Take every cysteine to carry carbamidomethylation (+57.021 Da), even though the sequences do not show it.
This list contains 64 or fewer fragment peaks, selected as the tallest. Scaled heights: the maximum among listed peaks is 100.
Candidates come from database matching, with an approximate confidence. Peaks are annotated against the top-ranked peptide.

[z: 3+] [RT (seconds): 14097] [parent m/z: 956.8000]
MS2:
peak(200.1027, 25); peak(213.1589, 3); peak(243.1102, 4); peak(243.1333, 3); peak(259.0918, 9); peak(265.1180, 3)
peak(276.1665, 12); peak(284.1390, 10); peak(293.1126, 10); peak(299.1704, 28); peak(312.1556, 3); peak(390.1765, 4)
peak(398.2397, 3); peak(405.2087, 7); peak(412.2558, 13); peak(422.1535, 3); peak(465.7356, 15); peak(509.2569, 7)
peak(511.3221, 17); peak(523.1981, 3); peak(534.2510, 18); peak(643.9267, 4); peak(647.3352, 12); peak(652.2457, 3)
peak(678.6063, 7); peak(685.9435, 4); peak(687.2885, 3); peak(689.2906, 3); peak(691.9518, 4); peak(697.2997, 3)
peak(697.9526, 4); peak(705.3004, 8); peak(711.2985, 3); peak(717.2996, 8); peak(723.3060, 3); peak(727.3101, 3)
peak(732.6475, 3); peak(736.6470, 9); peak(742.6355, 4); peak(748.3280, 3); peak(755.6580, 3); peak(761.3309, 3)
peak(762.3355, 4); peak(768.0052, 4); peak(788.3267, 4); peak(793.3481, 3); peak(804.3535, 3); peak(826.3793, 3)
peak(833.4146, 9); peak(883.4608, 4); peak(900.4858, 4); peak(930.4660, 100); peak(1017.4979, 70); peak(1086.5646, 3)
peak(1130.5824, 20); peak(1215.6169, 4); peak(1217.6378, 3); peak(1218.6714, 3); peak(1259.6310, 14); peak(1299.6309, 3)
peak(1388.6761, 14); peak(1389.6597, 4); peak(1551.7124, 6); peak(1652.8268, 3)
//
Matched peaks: y2 +TR 276.17 | y3 +E 405.21 | y4 +E 534.25 | y5 +I 647.34 | y6 +W 833.41 | y7 +P 930.47 | y7²⁺ 465.74 | y8 +S 1017.50 | y8²⁺ 509.26 | y9 +L 1130.58 | y10 +E 1259.63 | y11 +E 1388.68 | y12 +Y 1551.71 | b2 +AQ 200.10 | b3 +V 299.17 | b4 +L 412.26 | b5 +V 511.32 | b8 +NQF 900.49 | b9 +W 1086.56 | b10 +E 1215.62 | y22-H2O²⁺ 1389.66 | b8-NH3 883.46 | b11-NH3 1299.63 | int. VL 213.16 | int. NQ 243.11 | int. EL 243.13 | int. EE 259.09 | int. TY 265.12 | int. PW 284.14 | int. YE 293.11 | int. NQF 390.18 | int. YEE 422.15
Ranked matches:
#1 AQVLVNQFWETYEELSPWIEETR as its M+1 isotope (prob. 90%)
Molecular formula: C132H191N31O41 | Theoretical neutral mass: 2866.3814 Da | Explained intensity: 79% | From protein: Microtubule-actin cross-linking factor 1, isoforms 6/7 (MACF1, O94854) | Protein's organism: Homo sapiens | Residues the ladder does not order: A1-Q2, N6-F8, T22-R23

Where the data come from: Organism of origin: Homo sapiens. The sample: material: cultured cells; medium: RPMI 1640 with 10% fetal calf serum. Digestion of the proteins employed trypsin. Fragmentation used: HCD.